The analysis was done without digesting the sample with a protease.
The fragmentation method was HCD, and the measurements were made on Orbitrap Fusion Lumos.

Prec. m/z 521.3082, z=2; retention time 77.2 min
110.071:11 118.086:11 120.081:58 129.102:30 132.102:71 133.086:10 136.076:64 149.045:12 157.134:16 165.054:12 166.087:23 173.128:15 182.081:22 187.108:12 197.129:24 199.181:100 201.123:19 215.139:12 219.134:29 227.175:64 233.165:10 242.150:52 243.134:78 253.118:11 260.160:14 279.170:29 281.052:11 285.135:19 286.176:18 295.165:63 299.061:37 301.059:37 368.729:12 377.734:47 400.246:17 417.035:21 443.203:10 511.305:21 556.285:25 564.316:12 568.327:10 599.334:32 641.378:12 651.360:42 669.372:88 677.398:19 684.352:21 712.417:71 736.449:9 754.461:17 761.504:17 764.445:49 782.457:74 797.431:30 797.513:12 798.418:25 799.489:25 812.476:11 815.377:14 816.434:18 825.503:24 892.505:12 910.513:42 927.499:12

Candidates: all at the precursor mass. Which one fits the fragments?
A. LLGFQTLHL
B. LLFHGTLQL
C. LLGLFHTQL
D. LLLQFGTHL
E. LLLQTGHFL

Choice B, LLFHGTLQL. Looking at matched b and y ions, we get 4 for A, 8 for B, 5 for C, 3 for D and 4 for E.

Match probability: 99%
Peak annotations: 132.102 -> y1; 260.160 -> y2; 227.175 -> b2; 511.305 -> b4; 568.327 -> b5; 669.372 -> b6; 782.457 -> b7; 910.513 -> b8; 242.150 -> y2-H2O; 243.134 -> y2-NH3; 797.431 -> y7-H2O; 798.418 -> y7-NH3; 651.360 -> b6-H2O; 764.445 -> b7-H2O; 892.505 -> b8-H2O; 199.181 -> a2; 641.378 -> a6; 754.461 -> a7; 197.129 -> internal TL-H2O; 215.139 -> internal TL; 285.135 -> internal FH; 443.203 -> internal FHGT; 110.071 -> imm. H; 120.081 -> imm. F